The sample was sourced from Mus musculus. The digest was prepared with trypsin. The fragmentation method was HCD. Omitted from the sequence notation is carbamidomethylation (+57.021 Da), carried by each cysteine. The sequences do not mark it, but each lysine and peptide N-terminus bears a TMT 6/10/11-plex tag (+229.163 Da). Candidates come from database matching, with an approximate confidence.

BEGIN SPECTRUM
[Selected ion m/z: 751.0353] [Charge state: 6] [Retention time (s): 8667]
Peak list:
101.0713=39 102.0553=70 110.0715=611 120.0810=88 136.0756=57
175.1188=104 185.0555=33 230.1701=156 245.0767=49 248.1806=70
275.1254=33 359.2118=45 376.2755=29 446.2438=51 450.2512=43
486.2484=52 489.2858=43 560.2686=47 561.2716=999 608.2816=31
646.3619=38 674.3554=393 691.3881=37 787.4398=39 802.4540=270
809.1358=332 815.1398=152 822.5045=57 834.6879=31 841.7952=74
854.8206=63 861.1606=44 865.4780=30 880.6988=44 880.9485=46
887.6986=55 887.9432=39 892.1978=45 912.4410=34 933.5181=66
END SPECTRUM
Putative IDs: {"ESDILS[+79.9663]DEDEDFHHPLKQGS[+79.9663]PTKDIEIQFQR": "good, 90%"}
Elemental formula: C182[13C]12H303N46[15N]3O69P2; Calculated monoisotopic mass: 4500.1496 Da; Precursor mass error: +4.1 ppm; Share of listed intensity explained: 70%; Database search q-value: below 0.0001; Organism: Mus musculus; Precursor neutral mass: 4500.168 Da
Peak identities:
  101.0713 immonium Q
  102.0553 immonium E
  110.0715 immonium H
  120.0810 immonium F
  175.1188 y1
  230.1701 cleaved tag
  245.0767 internal DE
  275.1254 internal HH
  359.2118 b1
  446.2438 b2
  561.2716 b3
  646.3619 a4
  674.3554 b4
  691.3881 y5
  787.4398 b5
  802.4540 y11²⁺
  841.7952 y17³⁺
  865.4780 y13-H3PO4²⁺
  933.5181 y7